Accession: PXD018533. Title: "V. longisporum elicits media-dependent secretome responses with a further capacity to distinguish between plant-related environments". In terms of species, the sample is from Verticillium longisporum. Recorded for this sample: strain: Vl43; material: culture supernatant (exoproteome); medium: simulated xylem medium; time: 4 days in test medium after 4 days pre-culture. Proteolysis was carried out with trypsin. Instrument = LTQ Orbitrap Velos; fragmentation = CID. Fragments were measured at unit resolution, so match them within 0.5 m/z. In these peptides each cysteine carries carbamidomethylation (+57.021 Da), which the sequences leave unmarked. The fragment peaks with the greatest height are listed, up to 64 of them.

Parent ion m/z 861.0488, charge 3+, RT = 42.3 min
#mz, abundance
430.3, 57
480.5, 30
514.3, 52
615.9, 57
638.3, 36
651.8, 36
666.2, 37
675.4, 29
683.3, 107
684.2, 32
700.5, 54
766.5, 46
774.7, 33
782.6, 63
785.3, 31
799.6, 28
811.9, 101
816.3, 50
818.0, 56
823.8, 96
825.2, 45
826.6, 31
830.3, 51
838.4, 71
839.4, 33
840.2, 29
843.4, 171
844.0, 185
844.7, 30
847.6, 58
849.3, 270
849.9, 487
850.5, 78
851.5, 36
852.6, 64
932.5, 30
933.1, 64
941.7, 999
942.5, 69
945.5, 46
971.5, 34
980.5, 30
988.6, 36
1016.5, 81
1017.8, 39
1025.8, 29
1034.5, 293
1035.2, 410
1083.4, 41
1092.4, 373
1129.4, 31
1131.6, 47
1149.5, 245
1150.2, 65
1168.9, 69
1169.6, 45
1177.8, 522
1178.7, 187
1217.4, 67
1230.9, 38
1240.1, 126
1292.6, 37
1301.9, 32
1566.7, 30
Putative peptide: LNGNDWCGTYVATIARNSGTGCGH (confidence 99%)
Mods: only the fixed ones
Monoisotopic mass: 2580.1234 Da
Error: +0.5 ppm
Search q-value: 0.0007
Peptide ends: one end was not made by the enzyme
What each peak is:
941.7	y18(2+)
1177.8	y22(2+)
1092.4	y20(2+)
1034.5	y19(2+)
843.4	b7-NH3
683.3	b6-NH3
823.8	y16-H2O(2+) or y23(3+)
1016.5	y10
782.6	y15(2+)
430.3	y4
615.9	y12(2+)
700.5	b6
514.3	b5
945.5	y9
684.2	b6-NH3+i
1129.4	y11
675.4	y7